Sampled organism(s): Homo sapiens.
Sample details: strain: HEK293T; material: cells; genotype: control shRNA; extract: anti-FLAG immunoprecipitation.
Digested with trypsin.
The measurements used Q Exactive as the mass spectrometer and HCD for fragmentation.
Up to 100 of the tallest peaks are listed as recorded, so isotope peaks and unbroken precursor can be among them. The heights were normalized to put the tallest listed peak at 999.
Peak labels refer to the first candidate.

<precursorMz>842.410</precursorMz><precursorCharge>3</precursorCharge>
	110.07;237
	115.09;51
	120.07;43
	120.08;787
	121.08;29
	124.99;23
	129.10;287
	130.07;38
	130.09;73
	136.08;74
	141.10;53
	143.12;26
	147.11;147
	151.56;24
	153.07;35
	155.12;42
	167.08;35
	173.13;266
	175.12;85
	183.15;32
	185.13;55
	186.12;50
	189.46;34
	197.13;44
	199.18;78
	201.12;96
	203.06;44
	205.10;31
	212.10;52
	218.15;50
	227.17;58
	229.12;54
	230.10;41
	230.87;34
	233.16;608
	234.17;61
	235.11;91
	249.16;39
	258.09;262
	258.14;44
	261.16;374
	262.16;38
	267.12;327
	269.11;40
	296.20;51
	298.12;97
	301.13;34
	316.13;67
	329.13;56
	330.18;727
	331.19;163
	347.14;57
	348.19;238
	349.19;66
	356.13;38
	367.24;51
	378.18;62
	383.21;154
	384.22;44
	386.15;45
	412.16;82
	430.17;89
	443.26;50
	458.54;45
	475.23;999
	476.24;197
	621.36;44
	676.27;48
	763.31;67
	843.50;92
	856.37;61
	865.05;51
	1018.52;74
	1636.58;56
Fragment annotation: 147.11 (y1), 218.15 (y2), 378.18 (y3), 475.23 (y4), 856.37 (y7), 261.16 (b2), 348.19 (b3), 129.10 (y1-H2O), 130.09 (y1-NH3), 201.12 (y2-NH3), 330.18 (b3-H2O), 443.26 (b4-H2O), 233.16 (a2), 185.13 (internal IA), 199.18 (internal II-CO), 227.17 (internal II), 230.10 (internal PC[Carbamidomethyl]-CO), 235.11 (internal FS), 258.09 (internal PC[Carbamidomethyl]), 329.13 (internal PC[Carbamidomethyl]A), 110.07 (imm H), 120.08 (imm F), 121.08 (imm F isotope), 234.17 (a2 isotope), 262.16 (b2 isotope), 331.19 (b3-H2O isotope), 349.19 (b3 isotope), 476.24 (y4 isotope)
Top hit: IFSIIAEGEMHEAIKHEDPC[Carbamidomethyl]AK
Confidence: very likely
Other possibilities: none found
Monoisotopic mass: 2524.2090 Da; Matched intensity: 67%; Protein match: Importin-5 (IPO5, O00410); Residues: 1038-1059; Stretches of unproven order: I1-F2, I4-K15, H16-D18